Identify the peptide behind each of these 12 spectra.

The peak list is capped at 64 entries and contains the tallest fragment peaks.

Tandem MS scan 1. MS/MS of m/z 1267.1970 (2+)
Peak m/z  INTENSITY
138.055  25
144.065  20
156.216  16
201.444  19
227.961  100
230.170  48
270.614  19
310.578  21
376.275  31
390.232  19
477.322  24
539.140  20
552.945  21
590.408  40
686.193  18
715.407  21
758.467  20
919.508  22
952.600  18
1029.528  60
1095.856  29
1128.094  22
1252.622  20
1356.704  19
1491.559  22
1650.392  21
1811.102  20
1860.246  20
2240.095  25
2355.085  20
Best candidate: [TMT6plex]-VNNWTGQVVENC[Carbamidomethyl]LTVLTK[TMT6plex] (90%)
Precursor mass error: +0.7 ppm
Order taken from the database: V1-Q7, V8-E10, N11-V15
Fragment assignments: cleaved tag at 230.170 | y1 at 376.275 | y2 at 477.322 | y3 at 590.408 | b7 at 1029.528 | b10 at 1356.704

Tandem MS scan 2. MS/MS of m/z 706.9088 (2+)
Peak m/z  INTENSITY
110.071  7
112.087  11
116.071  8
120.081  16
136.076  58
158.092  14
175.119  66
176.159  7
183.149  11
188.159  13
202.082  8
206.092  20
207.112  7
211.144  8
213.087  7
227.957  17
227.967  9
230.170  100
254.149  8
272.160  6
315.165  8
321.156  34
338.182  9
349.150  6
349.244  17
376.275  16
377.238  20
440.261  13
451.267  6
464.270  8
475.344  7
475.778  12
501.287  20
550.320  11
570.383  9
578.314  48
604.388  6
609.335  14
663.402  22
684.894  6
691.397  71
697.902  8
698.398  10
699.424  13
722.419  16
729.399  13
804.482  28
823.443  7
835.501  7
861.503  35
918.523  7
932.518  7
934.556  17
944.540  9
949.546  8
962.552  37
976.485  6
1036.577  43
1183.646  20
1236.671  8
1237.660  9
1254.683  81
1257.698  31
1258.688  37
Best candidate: [TMT6plex]-FSNLLGTIYR (99%)
Precursor mass error: +0.3 ppm
Order taken from the database: none
Fragment assignments: imm(R-NH3) at 112.087 | imm(F) at 120.081 | imm(Y) at 136.076 | y1-NH3 at 158.092 | y1 at 175.119 | internal-SN at 202.082 | cleaved tag at 230.170 | internal-LGT-H2O at 254.149 | internal-LGT at 272.160 | internal-SNL at 315.165 | y2-NH3 at 321.156 | y2 at 338.182 | a1 at 349.244 | b1 at 377.238 | y3 at 451.267 | b2 at 464.270 | a3 at 550.320 | b3 at 578.314 | y5 at 609.335 | a4 at 663.402 | b4 at 691.397 | precursor-H2O^2 at 697.902 | precursor-NH3^2 at 698.398 | y6 at 722.419 | b5 at 804.482 | y7 at 835.501 | b6 at 861.503 | y8-NH3 at 932.518 | a7 at 934.556 | b7-H2O at 944.540 | y8 at 949.546 | b7 at 962.552 | y9 at 1036.577

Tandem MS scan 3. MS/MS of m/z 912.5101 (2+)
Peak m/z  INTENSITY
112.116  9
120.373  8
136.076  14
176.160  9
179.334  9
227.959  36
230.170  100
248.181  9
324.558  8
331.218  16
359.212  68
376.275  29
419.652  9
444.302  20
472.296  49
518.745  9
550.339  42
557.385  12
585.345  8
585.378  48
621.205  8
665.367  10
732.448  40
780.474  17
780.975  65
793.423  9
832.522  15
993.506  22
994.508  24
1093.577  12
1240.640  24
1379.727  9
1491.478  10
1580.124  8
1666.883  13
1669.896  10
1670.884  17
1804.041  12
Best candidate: [TMT6plex]-EIIFVAEQDSSK[TMT6plex] (99%)
Precursor mass error: -1.4 ppm
Order taken from the database: A6-E7
Fragment assignments: cleaved tag at 230.170 | a1 at 331.218 | b1 at 359.212 | y1 at 376.275 | a2 at 444.302 | b2 at 472.296 | y3 at 550.339 | a3 at 557.385 | b3 at 585.378 | y4 at 665.367 | b4 at 732.448 | y5 at 793.423 | y7 at 993.506 | y7 isotope at 994.508

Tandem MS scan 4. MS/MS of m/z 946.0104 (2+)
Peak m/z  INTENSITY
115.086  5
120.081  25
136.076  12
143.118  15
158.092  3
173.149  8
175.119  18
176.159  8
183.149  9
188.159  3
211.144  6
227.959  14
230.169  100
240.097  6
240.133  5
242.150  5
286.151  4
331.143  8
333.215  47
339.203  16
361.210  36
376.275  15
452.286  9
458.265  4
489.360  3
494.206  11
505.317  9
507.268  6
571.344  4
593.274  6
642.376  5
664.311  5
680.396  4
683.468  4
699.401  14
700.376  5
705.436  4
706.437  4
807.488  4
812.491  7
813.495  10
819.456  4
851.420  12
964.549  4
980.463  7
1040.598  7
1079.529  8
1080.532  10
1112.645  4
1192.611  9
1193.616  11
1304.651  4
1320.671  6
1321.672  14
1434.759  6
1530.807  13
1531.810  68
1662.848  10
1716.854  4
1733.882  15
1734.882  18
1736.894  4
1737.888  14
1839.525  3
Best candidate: [TMT6plex]-MPLQLVEALC[Carbamidomethyl]GFQR (99%)
Precursor mass error: +0.2 ppm
Order taken from the database: A8-C10, G11-Q13
Fragment assignments: imm(F) at 120.081 | y1-NH3 at 158.092 | y1 at 175.119 | cleaved tag at 230.169 | y2-NH3 at 286.151 | internal-LC[Carbamidomethyl]G at 331.143 | a1 at 333.215 | internal-PLQ at 339.203 | b1 at 361.210 | internal-PLQL at 452.286 | b2 at 458.265 | y4 at 507.268 | b3 at 571.344 | internal-PLQLVE at 680.396 | b4 at 699.401 | b5 at 812.491 | y7 at 851.420 | y8 at 980.463 | b7 at 1040.598 | y9 at 1079.529 | y9 isotope at 1080.532 | y10 at 1192.611 | y10 isotope at 1193.616 | y11 at 1320.671 | y13 at 1530.807

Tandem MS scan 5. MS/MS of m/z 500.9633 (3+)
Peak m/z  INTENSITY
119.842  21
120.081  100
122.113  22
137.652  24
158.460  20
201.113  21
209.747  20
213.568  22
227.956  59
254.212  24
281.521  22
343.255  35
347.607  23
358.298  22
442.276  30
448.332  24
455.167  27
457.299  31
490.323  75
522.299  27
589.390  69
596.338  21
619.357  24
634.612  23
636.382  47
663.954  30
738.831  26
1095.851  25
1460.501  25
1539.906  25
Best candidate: [TMT6plex]-IFVFEPPPGIR (99%)
Precursor mass error: -1.5 ppm
Order taken from the database: F4-E5, P8-R11
Fragment assignments: imm(F) at 120.081 | b1 at 343.255 | y4 at 442.276 | b2 at 490.323 | y5-NH3 at 522.299 | b3 at 589.390 | y6-NH3 at 619.357 | y6 at 636.382

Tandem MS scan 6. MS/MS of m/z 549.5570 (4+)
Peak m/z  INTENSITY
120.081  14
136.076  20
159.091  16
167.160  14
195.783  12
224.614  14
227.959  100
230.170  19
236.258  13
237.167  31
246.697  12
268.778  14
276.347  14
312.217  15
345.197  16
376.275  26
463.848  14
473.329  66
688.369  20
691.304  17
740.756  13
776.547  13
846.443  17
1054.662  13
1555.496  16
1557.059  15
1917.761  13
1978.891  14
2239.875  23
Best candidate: [TMT6plex]-DITEASIWDSYVLPK[TMT6plex] (90%)
Precursor mass error: +2.8 ppm
Order taken from the database: I2-E4, A5-S6, I7-L13
Fragment assignments: imm(Y) at 136.076 | imm(W) at 159.091 | cleaved tag at 230.170 | y2^2 at 237.167 | b1 at 345.197 | y1 at 376.275 | y2 at 473.329 | b4 at 688.369 | b6 at 846.443

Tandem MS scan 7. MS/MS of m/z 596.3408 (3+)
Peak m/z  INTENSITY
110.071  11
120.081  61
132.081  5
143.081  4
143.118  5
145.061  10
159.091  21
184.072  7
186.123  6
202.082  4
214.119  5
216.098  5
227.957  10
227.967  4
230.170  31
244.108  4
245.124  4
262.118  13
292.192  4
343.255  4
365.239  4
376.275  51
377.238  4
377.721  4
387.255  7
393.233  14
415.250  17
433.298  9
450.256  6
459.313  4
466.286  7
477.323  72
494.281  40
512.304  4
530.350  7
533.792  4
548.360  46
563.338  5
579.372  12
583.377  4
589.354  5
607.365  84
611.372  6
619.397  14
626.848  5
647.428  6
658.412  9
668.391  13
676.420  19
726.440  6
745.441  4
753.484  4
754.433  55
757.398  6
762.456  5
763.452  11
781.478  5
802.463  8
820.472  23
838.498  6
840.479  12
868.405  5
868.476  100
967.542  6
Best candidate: [TMT6plex]-YTIFNVGSGAATK[TMT6plex] (99%)
Precursor mass error: -1.4 ppm
Order taken from the database: none
Fragment assignments: imm(F) at 120.081 | internal-AA at 143.081 | internal-GS at 145.061 | internal-GSG-H2O at 184.072 | internal-NV-CO at 186.123 | internal-GSG at 202.082 | internal-NV at 214.119 | internal-SGA at 216.098 | cleaved tag at 230.170 | internal-FN at 262.118 | a1 at 365.239 | y1 at 376.275 | b1 at 393.233 | y2-H2O at 459.313 | a2 at 466.286 | y2 at 477.323 | b2 at 494.281 | y3-H2O at 530.350 | y3 at 548.360 | a3 at 579.372 | b3-H2O at 589.354 | b3 at 607.365 | y4 at 619.397 | y5-H2O at 658.412 | y5 at 676.420 | a4 at 726.440 | y6-H2O at 745.441 | b4 at 754.433 | y6 at 763.452 | y7-H2O at 802.463 | y7 at 820.472 | a5 at 840.479 | b5 at 868.476 | b6 at 967.542

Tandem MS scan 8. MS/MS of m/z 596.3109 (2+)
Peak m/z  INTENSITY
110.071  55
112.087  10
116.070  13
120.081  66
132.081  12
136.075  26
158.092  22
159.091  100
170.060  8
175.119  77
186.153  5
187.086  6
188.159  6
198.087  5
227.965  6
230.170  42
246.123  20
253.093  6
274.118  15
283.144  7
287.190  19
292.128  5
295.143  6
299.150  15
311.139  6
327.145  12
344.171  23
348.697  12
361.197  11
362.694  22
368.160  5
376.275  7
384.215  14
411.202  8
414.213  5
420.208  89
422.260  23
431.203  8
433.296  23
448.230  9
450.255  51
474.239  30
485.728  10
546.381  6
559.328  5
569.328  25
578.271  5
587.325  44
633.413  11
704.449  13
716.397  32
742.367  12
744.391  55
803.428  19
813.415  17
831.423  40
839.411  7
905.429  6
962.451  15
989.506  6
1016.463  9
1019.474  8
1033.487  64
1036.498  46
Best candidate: [TMT6plex]-GYFFSWR (98%)
Precursor mass error: -0.3 ppm
Order taken from the database: none
Fragment assignments: imm(R-NH3) at 112.087 | imm(F) at 120.081 | imm(Y) at 136.075 | y1-NH3 at 158.092 | imm(W) at 159.091 | y1 at 175.119 | cleaved tag at 230.170 | internal-SW-CO at 246.123 | internal-SW at 274.118 | internal-YF-CO at 283.144 | b1 at 287.190 | internal-FF at 295.143 | internal-YF at 311.139 | y2-NH3 at 344.171 | y2 at 361.197 | a2 at 422.260 | y3-NH3 at 431.203 | y3 at 448.230 | b2 at 450.255 | a3 at 569.328 | y4-NH3 at 578.271 | a4 at 716.397 | y5 at 742.367 | b4 at 744.391 | a5 at 803.428 | b5-H2O at 813.415 | b5 at 831.423 | y6 at 905.429

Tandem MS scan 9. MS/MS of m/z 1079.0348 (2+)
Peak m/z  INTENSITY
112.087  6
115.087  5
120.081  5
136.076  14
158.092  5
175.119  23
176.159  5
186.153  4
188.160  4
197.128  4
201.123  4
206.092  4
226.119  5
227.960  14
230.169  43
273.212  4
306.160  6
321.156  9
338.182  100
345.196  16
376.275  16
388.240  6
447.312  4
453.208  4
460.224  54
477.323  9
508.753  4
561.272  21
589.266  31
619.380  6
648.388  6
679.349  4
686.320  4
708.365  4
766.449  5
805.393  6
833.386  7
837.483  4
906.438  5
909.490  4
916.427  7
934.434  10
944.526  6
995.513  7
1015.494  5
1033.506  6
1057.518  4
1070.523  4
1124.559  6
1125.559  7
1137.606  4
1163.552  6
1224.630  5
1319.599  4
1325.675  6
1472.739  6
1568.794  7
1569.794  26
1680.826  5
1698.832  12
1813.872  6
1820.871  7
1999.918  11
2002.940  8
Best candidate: [TMT6plex]-DDEPFTVESSLAALDYR (99%)
Precursor mass error: +3.4 ppm
Order taken from the database: S9-L11, A12-L14
Fragment assignments: imm(R-NH3) at 112.087 | imm(F) at 120.081 | imm(Y) at 136.076 | y1-NH3 at 158.092 | y1 at 175.119 | internal-TV at 201.123 | cleaved tag at 230.169 | y2-NH3 at 321.156 | y2 at 338.182 | b1 at 345.196 | y3 at 453.208 | b2 at 460.224 | a3 at 561.272 | b3 at 589.266 | b4 at 686.320 | y6 at 708.365 | a5 at 805.393 | b5 at 833.386 | a6 at 906.438 | b6-H2O at 916.427 | b6 at 934.434 | y9 at 995.513 | b7-H2O at 1015.494 | b7 at 1033.506 | precursor-NH3^2 at 1070.523 | y10 at 1124.559 | y10 isotope at 1125.559 | y14 at 1568.794

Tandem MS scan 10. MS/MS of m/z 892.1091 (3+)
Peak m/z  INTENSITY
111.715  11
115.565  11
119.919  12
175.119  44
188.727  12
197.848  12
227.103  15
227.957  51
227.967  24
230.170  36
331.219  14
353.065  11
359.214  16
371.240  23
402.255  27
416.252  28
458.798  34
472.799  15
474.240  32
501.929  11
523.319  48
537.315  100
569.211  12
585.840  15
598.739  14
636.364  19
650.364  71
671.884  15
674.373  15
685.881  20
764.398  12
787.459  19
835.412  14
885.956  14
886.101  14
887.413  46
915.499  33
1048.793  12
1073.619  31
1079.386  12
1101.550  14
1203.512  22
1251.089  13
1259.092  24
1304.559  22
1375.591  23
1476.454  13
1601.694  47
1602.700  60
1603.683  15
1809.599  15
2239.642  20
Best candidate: [TMT6plex]-EDK[TMT6plex]LEPEATGGSDQNC[Carbamidomethyl]NPVR (99%)
Precursor mass error: -0.6 ppm
Order taken from the database: G10-D13, Q14-N17, P18-V19
Fragment assignments: y1 at 175.119 | internal-EP at 227.103 | cleaved tag at 230.170 | a1 at 331.219 | b1 at 359.214 | y3 at 371.240 | b3^2 at 416.252 | b4^2 at 472.799 | b2 at 474.240 | b5^2 at 537.315 | b6^2 at 585.840 | b7^2 at 650.364 | b8^2 at 685.881 | precursor-H2O^3 at 886.101 | y7 at 887.413 | b5 at 1073.619 | y11 at 1203.512 | y12 at 1304.559 | y13 at 1375.591 | y15 at 1601.694 | y15 isotope at 1602.700

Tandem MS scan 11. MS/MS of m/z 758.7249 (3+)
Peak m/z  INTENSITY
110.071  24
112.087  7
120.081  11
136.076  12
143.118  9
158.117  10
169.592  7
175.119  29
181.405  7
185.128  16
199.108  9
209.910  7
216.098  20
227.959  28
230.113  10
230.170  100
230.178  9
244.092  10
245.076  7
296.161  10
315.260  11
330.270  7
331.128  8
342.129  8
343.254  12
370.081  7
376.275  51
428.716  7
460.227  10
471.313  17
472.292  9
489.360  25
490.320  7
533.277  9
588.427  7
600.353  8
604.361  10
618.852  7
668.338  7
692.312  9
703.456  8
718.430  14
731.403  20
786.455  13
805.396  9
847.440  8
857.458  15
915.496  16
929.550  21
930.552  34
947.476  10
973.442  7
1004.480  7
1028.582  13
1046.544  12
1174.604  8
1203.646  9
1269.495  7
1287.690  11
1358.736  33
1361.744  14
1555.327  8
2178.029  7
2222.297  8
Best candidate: [TMT6plex]-EIQQEVNEIDDQNNK[TMT6plex] (90%)
Precursor mass error: -0.5 ppm
Order taken from the database: E1-I2, Q4-E5, V6-D10, D11-Q12
Fragment assignments: cleaved tag at 230.170 | y1 at 376.275 | b2 at 472.292 | y2 at 490.320 | b3 at 600.353 | y3 at 604.361 | y5 at 847.440 | b5 at 857.458

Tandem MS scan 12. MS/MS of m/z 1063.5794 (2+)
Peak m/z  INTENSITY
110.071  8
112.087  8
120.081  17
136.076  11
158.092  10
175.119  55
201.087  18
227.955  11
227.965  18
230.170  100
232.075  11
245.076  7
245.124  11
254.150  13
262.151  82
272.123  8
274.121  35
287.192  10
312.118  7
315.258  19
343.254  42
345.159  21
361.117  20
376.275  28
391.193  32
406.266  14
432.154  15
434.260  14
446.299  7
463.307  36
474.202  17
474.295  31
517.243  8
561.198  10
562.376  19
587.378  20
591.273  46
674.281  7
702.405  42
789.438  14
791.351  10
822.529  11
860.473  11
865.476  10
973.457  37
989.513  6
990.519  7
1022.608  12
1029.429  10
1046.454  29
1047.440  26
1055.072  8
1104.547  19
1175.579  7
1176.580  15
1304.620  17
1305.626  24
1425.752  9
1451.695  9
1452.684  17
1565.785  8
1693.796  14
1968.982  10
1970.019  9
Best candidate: [TMT6plex]-LMLDSAEDAEFIVSK[TMT6plex] (99%)
Precursor mass error: +2.8 ppm
Order taken from the database: none
Fragment assignments: imm(F) at 120.081 | cleaved tag at 230.170 | a1 at 315.258 | b1 at 343.254 | y1 at 376.275 | a2 at 446.299 | y2 at 463.307 | b2 at 474.295 | y3 at 562.376 | b3 at 587.378 | b4 at 702.405 | b5 at 789.438 | y5 at 822.529 | b6 at 860.473 | b7 at 989.513 | b7 isotope at 990.519 | y7 at 1022.608 | precursor-NH3^2 at 1055.072 | b8 at 1104.547 | b9 at 1175.579 | b10 at 1304.620 | b10 isotope at 1305.626 | b11 at 1451.695

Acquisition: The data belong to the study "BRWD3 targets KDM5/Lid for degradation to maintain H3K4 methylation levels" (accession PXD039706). The biological source of the sample is Drosophila melanogaster. Conditions of this sample: material: embryos; time: 18-24 h after egg laying; extract: anti-HA immunoprecipitation; mixed conditions: BRWD3-HA IP and Oregon-R control IP, 3 replicates each. The digest was prepared with trypsin. Acquisition details: instrument Orbitrap Fusion, fragmentation HCD.